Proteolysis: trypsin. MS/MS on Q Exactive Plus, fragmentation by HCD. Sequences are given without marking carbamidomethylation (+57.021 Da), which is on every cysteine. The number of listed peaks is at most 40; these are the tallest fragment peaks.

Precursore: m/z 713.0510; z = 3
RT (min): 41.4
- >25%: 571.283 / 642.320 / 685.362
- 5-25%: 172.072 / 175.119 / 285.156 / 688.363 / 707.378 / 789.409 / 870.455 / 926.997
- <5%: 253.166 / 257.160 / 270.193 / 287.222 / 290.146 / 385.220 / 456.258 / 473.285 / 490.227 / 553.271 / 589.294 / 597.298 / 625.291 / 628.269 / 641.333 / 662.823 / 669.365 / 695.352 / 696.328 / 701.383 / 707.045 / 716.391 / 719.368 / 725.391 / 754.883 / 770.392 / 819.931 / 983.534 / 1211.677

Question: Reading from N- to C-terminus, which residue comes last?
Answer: R = arginine.

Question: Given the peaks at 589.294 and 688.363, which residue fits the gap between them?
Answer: The interval measures 99.069 and matches valine (V), residue mass 99.068.

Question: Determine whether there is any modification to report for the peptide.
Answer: No, none to report.

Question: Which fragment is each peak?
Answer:
y1: 175.119
y2: 290.146
y4: 490.227
y5: 589.294
y6: 688.363
y7: 789.409
y14^2+: 770.392
y15^2+: 819.931
y16^2+: 870.455
y17^2+: 926.997
y18^2+: 983.534
b2: 172.072
b3: 285.156
b12: 1211.677
b14^2+: 725.391
y5-H2O: 571.283
b14-H2O^2+: 716.391
a3: 257.160
parent-H2O^3+: 707.045
parent-NH3^3+: 707.378
int(LRGE): 456.258

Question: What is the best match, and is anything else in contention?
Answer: GNLLTVLRGEGTHTVVAEDR
Confidence: almost certain